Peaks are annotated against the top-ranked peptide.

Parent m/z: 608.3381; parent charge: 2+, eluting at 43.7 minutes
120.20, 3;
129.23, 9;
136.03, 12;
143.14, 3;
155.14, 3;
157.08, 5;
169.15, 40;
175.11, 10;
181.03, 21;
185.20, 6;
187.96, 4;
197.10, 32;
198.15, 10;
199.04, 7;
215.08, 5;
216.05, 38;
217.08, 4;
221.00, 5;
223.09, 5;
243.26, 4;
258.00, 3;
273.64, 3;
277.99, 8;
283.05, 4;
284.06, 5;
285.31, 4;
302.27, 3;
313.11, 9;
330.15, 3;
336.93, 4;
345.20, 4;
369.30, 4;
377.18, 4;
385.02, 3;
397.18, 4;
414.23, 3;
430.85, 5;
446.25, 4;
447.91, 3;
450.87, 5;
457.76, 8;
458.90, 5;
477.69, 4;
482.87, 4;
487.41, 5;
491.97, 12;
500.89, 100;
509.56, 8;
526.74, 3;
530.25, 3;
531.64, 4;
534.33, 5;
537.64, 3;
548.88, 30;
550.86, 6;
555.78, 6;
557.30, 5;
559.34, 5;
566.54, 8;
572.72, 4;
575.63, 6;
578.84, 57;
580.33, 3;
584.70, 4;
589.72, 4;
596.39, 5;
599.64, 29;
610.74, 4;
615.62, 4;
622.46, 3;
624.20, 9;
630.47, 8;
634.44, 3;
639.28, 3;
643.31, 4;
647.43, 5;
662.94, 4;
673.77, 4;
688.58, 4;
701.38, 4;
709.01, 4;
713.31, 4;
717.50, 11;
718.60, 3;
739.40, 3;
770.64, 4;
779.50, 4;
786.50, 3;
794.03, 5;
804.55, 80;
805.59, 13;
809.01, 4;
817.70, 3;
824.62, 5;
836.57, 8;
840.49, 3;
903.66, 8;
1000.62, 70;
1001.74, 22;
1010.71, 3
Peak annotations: 175.11 (y1+), 216.05 (b2+), 313.11 (b3+), 345.20 (y3+), 446.25 (y4+), 491.97 (y10-H2O++), 500.89 (y10++), 559.34 (y5+), 599.64 (parent-H2O++), 630.47 (y6+), 717.50 (y7+), 718.60 (y7+ M+1), 786.50 (y8-H2O+), 804.55 (y8+), 805.59 (y8+ M+1), 903.66 (y9+), 1000.62 (y10+), 1001.74 (y10+ M+1)
Proposed peptide: SQPVSSALTGIR (almost certain, 99%)
Modifications: none
Formula: C51H90N16O18
Theoretical neutral mass: 1214.6619 Da
Cleavages seen: 9 of 11
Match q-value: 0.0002
Measured neutral mass: 1214.662 Da

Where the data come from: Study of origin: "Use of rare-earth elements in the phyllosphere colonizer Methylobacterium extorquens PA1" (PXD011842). Species sampled: Methylorubrum extorquens PA1. Sample conditions: strain: PA1; material: bacterial cells; setting: in planta (Arabidopsis thaliana phyllosphere). Digestion of the proteins employed trypsin. Acquisition details: instrument Orbitrap Fusion, fragmentation HCD. Fragment masses are of low resolution, good to about 0.5 m/z.